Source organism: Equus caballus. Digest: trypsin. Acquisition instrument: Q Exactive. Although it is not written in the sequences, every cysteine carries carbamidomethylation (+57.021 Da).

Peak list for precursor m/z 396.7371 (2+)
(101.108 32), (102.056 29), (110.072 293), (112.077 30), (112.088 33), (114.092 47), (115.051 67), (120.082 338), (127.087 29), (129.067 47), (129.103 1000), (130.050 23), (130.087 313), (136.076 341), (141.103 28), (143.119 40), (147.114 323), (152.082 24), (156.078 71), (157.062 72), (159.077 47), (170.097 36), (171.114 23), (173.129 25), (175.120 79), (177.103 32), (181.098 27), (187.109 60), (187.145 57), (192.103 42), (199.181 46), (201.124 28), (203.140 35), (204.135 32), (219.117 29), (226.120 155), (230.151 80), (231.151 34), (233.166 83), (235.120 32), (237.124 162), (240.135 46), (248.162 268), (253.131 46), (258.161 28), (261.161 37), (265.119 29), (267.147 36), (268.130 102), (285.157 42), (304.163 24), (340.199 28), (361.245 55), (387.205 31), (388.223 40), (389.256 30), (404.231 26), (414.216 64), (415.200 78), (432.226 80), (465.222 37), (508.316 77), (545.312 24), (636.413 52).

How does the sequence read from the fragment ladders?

Taking the precursor at m/z 396.7371 with its charge of 2+, we get a neutral mass of 791.460 Da.

Starting from water plus a proton (19.018), the y series reads from the C-terminus:
y1 147.114: +128.096 = K
y2 248.162: +101.048 = T
y3 361.245: +113.083 = L/I
y4 508.316: +147.071 = F
From: last y ion; to: whole peptide (MH+); difference: 284.15 = a gap, perhaps Q + R

b ions read from the N-terminal end; the starting point is a proton (1.007):
b2 171.114: +170.107 = a gap, perhaps A + V, or G + L/I
b3 285.157: +114.043 = N
b4 432.226: +147.069 = F
b5 545.312: +113.086 = L/I
From: last b ion; to: whole peptide (MH+ - H2O); difference: 229.14 = a gap, perhaps K + T

Reading, N- to C-terminus: [170.107 Da]NFLTK (unresolved stretches are given as masses). I and L are not distinguished.

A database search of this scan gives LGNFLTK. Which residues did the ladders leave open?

170.107 Da is LG, whose residues add up to 170.106.
Its calculated mass is 791.454 Da, and the precursor gives 791.460.

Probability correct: 0.99
What each peak is: immonium K at 101.108, immonium F at 120.082, y1-H2O+ at 129.103, y1-NH3+ at 130.087, a2+ at 143.119, y1+ at 147.114, b2+ at 171.114, y2-H2O+ at 230.151, y2+ at 248.162, b3-H2O+ at 267.147, b3-NH3+ at 268.130, b3+ at 285.157, y3+ at 361.245, prec-NH3++ at 388.223, a4+ at 404.231, b4-H2O+ at 414.216, b4-NH3+ at 415.200, b4+ at 432.226, y4+ at 508.316, b5+ at 545.312